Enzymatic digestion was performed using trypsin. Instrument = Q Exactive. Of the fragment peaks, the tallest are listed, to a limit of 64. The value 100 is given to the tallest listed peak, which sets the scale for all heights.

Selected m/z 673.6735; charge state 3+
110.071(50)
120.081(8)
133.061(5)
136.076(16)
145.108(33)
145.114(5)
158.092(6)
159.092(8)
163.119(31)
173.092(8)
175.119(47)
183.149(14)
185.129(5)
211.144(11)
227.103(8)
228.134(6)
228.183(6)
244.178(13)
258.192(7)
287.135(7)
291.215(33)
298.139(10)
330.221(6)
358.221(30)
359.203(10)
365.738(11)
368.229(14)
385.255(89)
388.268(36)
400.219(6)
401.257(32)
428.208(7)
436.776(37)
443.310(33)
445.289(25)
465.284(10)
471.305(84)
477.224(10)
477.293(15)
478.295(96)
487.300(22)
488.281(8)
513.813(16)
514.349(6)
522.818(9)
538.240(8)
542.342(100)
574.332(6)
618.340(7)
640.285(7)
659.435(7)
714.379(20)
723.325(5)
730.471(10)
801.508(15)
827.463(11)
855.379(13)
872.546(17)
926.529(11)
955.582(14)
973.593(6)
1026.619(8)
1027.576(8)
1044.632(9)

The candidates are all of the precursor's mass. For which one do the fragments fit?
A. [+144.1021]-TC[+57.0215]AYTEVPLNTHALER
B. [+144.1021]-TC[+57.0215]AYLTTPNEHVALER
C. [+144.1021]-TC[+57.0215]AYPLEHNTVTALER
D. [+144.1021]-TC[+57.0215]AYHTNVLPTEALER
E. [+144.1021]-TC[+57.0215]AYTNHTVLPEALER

Choose E, [+144.1021]-TC[+57.0215]AYTNHTVLPEALER. The b and y ions that match come to 4 for A, 4 for B, 4 for C, 5 for D and 9 for E.

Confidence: confident, 99%
Marked peaks: imm. H (110.07); imm. Y (136.08); tag ion (145.11); y1-NH3 (158.09); y1 (175.12); y2-NH3 (287.14); y3-NH3 (400.22); b3 (477.22); y4 (488.28); b8-H2O++ (538.24); b4 (640.29); y6 (714.38); b5-H2O (723.33); y7 (827.46); b6 (855.38); y8 (926.53); y9 (1027.58)